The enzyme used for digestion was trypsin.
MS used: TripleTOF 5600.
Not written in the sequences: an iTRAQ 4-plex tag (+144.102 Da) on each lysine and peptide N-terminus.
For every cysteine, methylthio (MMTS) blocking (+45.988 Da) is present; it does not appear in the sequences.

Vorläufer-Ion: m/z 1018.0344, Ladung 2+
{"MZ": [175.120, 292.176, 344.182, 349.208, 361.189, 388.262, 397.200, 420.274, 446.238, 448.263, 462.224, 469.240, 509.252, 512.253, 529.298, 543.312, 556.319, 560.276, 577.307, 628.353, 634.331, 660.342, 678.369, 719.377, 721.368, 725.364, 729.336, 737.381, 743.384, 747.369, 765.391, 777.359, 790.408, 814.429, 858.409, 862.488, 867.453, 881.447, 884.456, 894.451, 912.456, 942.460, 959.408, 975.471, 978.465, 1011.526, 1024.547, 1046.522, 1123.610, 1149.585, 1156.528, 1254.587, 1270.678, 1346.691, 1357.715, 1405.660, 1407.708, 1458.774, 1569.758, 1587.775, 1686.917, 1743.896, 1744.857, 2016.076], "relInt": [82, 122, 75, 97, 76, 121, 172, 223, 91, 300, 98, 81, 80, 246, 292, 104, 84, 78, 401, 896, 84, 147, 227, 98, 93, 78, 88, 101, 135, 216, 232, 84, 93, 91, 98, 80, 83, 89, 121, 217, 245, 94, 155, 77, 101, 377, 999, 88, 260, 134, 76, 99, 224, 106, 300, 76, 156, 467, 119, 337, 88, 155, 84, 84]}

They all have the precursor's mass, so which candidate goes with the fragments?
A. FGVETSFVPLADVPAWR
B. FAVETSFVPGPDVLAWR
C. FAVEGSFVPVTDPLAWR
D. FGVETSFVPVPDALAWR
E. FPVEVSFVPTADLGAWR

FGVETSFVPLADVPAWR, candidate A. b and y ions matched: 20 for A, 3 for B, 3 for C, 15 for D and 4 for E.

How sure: firm
Assigned peaks:
- 175.120: y1 +R
- 529.298: y4 +PAW
- 628.353: y5 +V
- 743.384: y6 +D
- 814.429: y7 +A
- 1024.547: y9 +PL
- 1123.610: y10 +V
- 1270.678: y11 +F
- 1357.715: y12 +S
- 1458.774: y13 +T
- 1686.917: y15 +VE
- 1743.896: y16 +G
- 292.176: b1 +F
- 448.263: b3 +GV
- 577.307: b4 +E
- 678.369: b5 +T
- 765.391: b6 +S
- 912.456: b7 +F
- 1011.526: b8 +V
- 1407.708: b12
- 512.253: y4-NH3
- 725.364: y6-H2O
- 721.368: y13-NH3^2
- 660.342: b5-H2O
- 747.369: b6-H2O
- 894.451: b7-H2O
- 420.274: a3
- 884.456: a7